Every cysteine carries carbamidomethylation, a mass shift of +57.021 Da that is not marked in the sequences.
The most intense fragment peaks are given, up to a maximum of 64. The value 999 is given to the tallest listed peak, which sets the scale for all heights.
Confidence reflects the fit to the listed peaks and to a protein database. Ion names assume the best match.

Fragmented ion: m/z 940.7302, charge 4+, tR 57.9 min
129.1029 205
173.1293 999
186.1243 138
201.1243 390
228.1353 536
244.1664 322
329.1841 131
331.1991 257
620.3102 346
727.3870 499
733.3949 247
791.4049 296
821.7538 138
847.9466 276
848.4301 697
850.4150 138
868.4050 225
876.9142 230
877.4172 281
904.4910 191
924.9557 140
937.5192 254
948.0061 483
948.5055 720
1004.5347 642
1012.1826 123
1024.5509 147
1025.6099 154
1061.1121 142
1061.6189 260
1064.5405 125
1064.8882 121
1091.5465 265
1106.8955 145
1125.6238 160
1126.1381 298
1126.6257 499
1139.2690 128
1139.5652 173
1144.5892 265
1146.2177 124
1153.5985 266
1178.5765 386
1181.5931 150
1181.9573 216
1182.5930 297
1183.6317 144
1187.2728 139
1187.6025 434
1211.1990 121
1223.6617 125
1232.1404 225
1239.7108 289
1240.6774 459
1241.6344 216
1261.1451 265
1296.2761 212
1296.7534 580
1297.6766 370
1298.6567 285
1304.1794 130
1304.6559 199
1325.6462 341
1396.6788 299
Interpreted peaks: y2 244.1664, y3 331.1991, y6 620.3102, y7 733.3949, y8 848.4301, y11 1091.5465, y12 1178.5765, y13 1325.6462, y14 1396.6788, y16++ 791.4049, y17++ 847.9466, y18++ 904.4910, y19++ 948.0061, y24++ 1232.1404, y24+++ 821.7538, y33+++ 1144.5892, y34+++ 1187.2728, b2 201.1243, b3 329.1841, b6 727.3870, b8 937.5192, b9 1024.5509, b10 1153.5985, b16++ 876.9142, y1-H2O 129.1029, b16-NH3++ 868.4050, a2 173.1293, int GK 186.1243, b16++ 13C 877.4172, y19++ 13C 948.5055, y34+++ 13C 1187.6025
Putative peptide: SLQNQRPLSESGPDNELSILGKAFSSGVDLSMASPK, 99%
Mods: none
Formula: C160H263N45O57S
Monoisotopic mass: 3758.8785 Da
Backbone bonds with an ion: 21 of 35
Organism: Homo sapiens

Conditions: In terms of species, the sample is from Homo sapiens. Peptides were generated by digestion with trypsin. Fragmentation method: HCD.